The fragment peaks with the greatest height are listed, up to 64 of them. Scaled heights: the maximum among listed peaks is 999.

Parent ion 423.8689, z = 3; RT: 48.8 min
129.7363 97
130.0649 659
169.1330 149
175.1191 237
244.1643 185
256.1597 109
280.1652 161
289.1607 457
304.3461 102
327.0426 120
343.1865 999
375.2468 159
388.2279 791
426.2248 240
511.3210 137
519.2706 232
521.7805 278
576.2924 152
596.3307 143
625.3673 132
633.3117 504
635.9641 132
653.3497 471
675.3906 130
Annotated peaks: {"y1": 175.1191, "y2": 289.1607, "y3": 388.2279, "y4": 519.2706, "y5": 576.2924, "y6": 633.3117, "b2": 343.1865, "b3-98": 426.2248, "b5-98": 596.3307, "b6-98": 653.3497}
Suggested sequence: RWT[+79.9663]LGGMVNR
Certainty: 0.99
Mods: phosphorylation on T3
Theoretical neutral mass: 1268.5849 Da
Error: -0.0 ppm
Intensity explained: 62%
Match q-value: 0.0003
From protein: SH3 and PX domain-containing protein 2A (SH3PXD2A, Q5TCZ1)
Protein positions: 254-263
Species: Homo sapiens
Precursor neutral mass: 1268.585 Da
Order not fixed by the main ion series: R1-W2, T3-L4

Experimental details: The specimen is from Homo sapiens. Conditions of this sample: material: cancer cell line. Proteins were subjected to digestion with trypsin. The experiment used Q Exactive Plus as its mass spectrometer.